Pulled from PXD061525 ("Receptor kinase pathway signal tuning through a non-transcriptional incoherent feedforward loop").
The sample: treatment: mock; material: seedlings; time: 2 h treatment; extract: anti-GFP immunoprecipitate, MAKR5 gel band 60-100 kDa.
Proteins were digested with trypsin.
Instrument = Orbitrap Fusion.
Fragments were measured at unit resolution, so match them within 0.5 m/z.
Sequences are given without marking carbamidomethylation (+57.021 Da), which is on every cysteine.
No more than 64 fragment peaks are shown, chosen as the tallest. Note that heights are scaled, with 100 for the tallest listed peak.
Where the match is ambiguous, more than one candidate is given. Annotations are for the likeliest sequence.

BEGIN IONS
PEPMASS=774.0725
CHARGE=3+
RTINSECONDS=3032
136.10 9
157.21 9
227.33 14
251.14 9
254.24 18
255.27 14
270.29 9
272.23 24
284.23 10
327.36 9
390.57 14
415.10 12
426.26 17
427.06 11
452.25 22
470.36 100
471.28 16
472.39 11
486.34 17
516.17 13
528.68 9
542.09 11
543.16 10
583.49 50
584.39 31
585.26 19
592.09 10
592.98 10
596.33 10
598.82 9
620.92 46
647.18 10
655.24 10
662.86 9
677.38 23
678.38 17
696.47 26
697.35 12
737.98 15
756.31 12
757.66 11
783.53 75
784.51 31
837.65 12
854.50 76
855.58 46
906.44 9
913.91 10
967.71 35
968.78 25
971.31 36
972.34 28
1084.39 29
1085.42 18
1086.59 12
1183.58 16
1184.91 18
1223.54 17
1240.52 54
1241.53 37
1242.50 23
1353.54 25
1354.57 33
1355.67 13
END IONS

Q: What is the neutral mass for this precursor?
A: 2319.196 Da, which is the difference m/z − 1.00728 multiplied by 3.

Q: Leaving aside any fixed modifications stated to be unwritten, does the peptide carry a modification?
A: Yes, report oxidation on M5.

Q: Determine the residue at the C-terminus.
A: Arginine, symbol R.

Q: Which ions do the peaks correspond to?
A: y2 +PR 272.23; y4 +PT 470.36; y5 +I 583.49; y6 +L 696.47; y7 +S 783.53; y8 +A 854.50; y9 +L 967.71; b8 971.31; b9 +L 1084.39; b10 +V 1183.58; b11 +G 1240.52; b11 2+ 620.92; b12 +L 1353.54; b12 2+ 677.38; y1-H2O 157.21; y2-H2O 254.24; y4-H2O 452.25; imm Y 136.10; y4 isotope 471.28; y6 isotope 697.35; y7 isotope 784.51; y8 isotope 855.58; y9 isotope 968.78; b8 isotope 972.34; b9 isotope 1085.42; b11 isotope 1241.53

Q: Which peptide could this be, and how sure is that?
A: YPGYM[Oxidation]NNDLVGLLASLIPTPR
How sure: high